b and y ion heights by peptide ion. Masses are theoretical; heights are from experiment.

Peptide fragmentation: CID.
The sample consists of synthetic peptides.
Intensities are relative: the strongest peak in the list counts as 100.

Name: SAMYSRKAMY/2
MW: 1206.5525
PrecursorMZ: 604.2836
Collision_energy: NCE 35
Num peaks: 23
182.081 6 y1
290.117 14 b3
313.122 17 y2
334.681 1 y5^2
348.660 1 b6^2
378.197 5 y6^2
384.159 2 y3
448.226 19 b8^2
453.180 3 b4
459.729 30 y7^2
512.254 9 y4
513.747 55 b9^2
525.249 100 y8^2
540.212 3 b5
560.768 11 y9^2
668.355 10 y5
696.313 11 b6
755.387 46 y6
824.408 23 b7
895.445 43 b8
918.450 42 y7
1026.486 5 b9
1049.491 14 y8

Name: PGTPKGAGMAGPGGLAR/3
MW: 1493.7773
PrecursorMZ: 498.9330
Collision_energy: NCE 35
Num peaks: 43
155.081 4 b2
175.119 5 y1
180.124 1 y3^2
237.145 1 y5^2
241.142 1 b5^2
246.156 3 y2
256.129 13 b3
285.672 100 y6^2
305.171 6 b7^2
314.182 44 y7^2
349.701 10 y8^2
353.182 2 b4
359.240 5 y3
399.202 11 b9^2
415.221 3 y9^2
416.262 19 y4
434.721 26 b10^2
463.232 20 b11^2
473.283 33 y5
479.250 16 y11^2
481.277 51 b5
507.761 1 y12^2
511.758 1 b12^2
540.269 4 b13^2
568.779 1 b14^2
570.336 59 y6
609.336 10 b7
620.335 22 y14^2
625.322 6 b15^2
627.357 51 y7
660.840 3 b16^2
666.357 7 b8
670.859 13 y15^2
698.394 20 y8
699.370 25 y16^2
797.397 13 b9
829.435 1 y9
868.435 19 b10
886.456 1 y10
925.456 18 b11
957.493 1 y11
1014.515 1 y12
1079.530 1 b13

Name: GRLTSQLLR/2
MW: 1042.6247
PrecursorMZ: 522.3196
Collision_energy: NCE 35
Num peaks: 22
175.119 55 y1
214.130 21 b2
258.150 1 b5^2
265.176 2 y4^2
288.203 16 y2
322.180 3 b6^2
327.214 5 b3
359.216 1 y6^2
378.722 8 b7^2
401.287 14 y3
415.758 5 y7^2
428.262 10 b4
435.264 4 b8^2
493.809 18 y8^2
515.294 5 b5
529.346 9 y4
616.378 50 y5
643.352 29 b6
717.425 77 y6
756.436 66 b7
830.509 89 y7
869.520 100 b8

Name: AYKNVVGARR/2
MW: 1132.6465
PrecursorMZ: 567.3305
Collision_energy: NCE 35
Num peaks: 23
175.119 16 y1
235.108 3 b2
288.661 1 b5^2
329.211 1 y6^2
331.220 8 y2
363.203 3 b3
386.233 9 y7^2
402.224 4 b8^2
402.257 4 y3
450.280 16 y8^2
459.279 11 y4
477.246 9 b4
480.275 3 b9^2
531.812 7 y9^2
558.347 100 y5
576.314 5 b5
657.415 5 y6
675.382 9 b6
732.404 1 b7
771.458 8 y7
803.441 2 b8
899.553 1 y8
959.542 25 b9

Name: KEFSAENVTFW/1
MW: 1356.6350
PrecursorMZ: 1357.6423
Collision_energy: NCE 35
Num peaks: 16
405.213 1 b3
453.213 1 y3
492.245 1 b4
552.282 1 y4
563.282 3 b5
666.325 1 y5
692.325 14 b6
795.367 1 y6
806.368 6 b7
866.404 1 y7
905.436 53 b8
953.436 3 y8
1006.484 29 b9
1100.505 4 y9
1153.552 100 b10
1229.547 1 y10

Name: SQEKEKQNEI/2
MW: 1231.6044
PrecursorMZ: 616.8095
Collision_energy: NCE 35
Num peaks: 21
216.098 38 b2
261.145 5 y2
345.140 37 b3
375.187 10 y3
380.695 2 y6^2
429.719 8 b7^2
444.743 6 y7^2
473.235 22 b4
486.741 27 b8^2
503.246 20 y4
509.264 15 y8^2
551.262 100 b9^2
573.293 16 y9^2
602.278 52 b5
631.341 27 y5
730.373 34 b6
760.384 50 y6
858.432 30 b7
888.479 54 y7
972.474 13 b8
1017.521 47 y8

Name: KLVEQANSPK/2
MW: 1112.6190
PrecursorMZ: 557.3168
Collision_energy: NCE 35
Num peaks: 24
242.186 9 b2
244.166 14 y2
322.672 1 y6^2
331.198 10 y3
335.200 1 b6^2
341.255 10 b3
387.193 1 y7^2
392.222 1 b7^2
435.738 2 b8^2
436.727 2 y8^2
445.241 8 y4
470.297 12 b4
484.264 3 b9^2
493.269 2 y9^2
516.278 17 y5
598.356 3 b5
644.336 31 y6
669.393 5 b6
773.379 57 y7
783.436 6 b7
870.468 20 b8
872.447 100 y8
967.521 3 b9
985.531 72 y9

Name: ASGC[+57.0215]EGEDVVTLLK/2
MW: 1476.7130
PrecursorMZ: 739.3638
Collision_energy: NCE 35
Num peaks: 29
216.098 1 b3
260.197 9 y2
373.281 10 y3
376.129 7 b4
394.250 1 y7^2
474.329 50 y4
487.282 6 y9^2
505.171 11 b5
551.803 1 y10^2
562.193 2 b6
573.397 29 y5
631.818 29 y11^2
660.329 22 y12^2
672.465 14 y6
691.235 9 b7
703.845 14 y13^2
787.492 37 y7
806.262 7 b8
905.331 10 b9
916.535 18 y8
973.556 100 y9
1004.399 21 b10
1102.599 50 y10
1105.447 6 b11
1218.531 10 b12
1262.630 3 y11
1319.651 6 y12
1331.615 12 b13
1406.683 1 y13

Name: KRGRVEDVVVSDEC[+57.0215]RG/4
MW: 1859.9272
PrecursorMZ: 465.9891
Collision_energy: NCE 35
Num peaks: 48
143.105 1 b2^2
196.589 1 y3^2
232.140 3 y2
261.110 5 y4^2
281.159 1 b7^3
285.203 1 b2
299.201 1 b5^2
314.182 3 b8^3
318.624 29 y5^2
342.225 1 b3
347.205 21 b9^3
362.140 77 y6^2
363.722 3 b6^2
380.228 92 b10^3
392.171 39 y3
409.239 69 b11^3
411.674 32 y7^2
421.236 7 b7^2
447.581 88 b12^3
470.770 8 b8^2
490.595 97 b13^3
498.326 1 b4
507.244 1 y13^3
520.304 2 b9^2
526.251 1 y14^3
543.939 4 b14^3
568.256 2 y10^2
569.838 100 b10^2
578.285 6 y15^3
595.972 3 b15^3
597.394 3 b5
613.354 40 b11^2
632.777 2 y11^2
636.241 30 y5
670.868 25 b12^2
682.312 1 y12^2
723.273 41 y6
726.437 2 b6
735.389 4 b13^2
760.362 1 y13^2
815.404 1 b14^2
822.341 4 y7
841.464 1 b7
866.923 1 y15^2
893.455 1 b15^2
921.409 1 y8
940.532 1 b8
1039.601 1 b9

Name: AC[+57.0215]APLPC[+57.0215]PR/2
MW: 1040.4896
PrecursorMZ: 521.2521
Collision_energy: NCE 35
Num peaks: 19
175.119 1 y1
232.075 14 b2
265.131 1 y4^2
272.172 3 y2
303.112 33 b3
321.673 1 y5^2
370.200 5 y6^2
400.165 1 b4
405.718 20 y7^2
432.202 2 y3
485.733 4 y8^2
513.249 55 b5
529.255 28 y4
610.302 1 b6
642.339 2 y5
739.392 100 y6
770.332 3 b7
810.429 29 y7
867.385 6 b8

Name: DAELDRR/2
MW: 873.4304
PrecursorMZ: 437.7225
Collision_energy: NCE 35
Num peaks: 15
175.119 17 y1
187.071 11 b2
280.169 9 y4^2
316.114 13 b3
331.220 49 y2
344.690 24 y5^2
350.667 7 b6^2
380.209 100 y6^2
429.198 97 b4
446.247 3 y3
544.225 18 b5
559.331 2 y4
688.374 12 y5
700.326 9 b6
759.411 1 y6

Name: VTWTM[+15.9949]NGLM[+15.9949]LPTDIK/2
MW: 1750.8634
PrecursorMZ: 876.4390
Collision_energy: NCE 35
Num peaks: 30
260.197 5 y2
375.224 10 y3
387.203 3 b3
417.225 2 y7^2
476.271 5 y4
488.250 4 b4
502.278 2 y9^2
559.300 2 y10^2
573.324 100 y5
635.286 8 b5
683.341 17 y12^2
686.408 37 y6
749.329 12 b6
776.381 54 y13^2
806.350 5 b7
826.905 10 y14^2
833.444 48 y7
919.434 7 b8
946.528 6 y8
1003.549 18 y9
1066.470 16 b9
1117.592 22 y10
1179.554 38 b10
1264.628 13 y11
1276.606 2 b11
1365.675 9 y12
1377.654 6 b12
1492.681 11 b13
1551.755 2 y13
1605.765 10 b14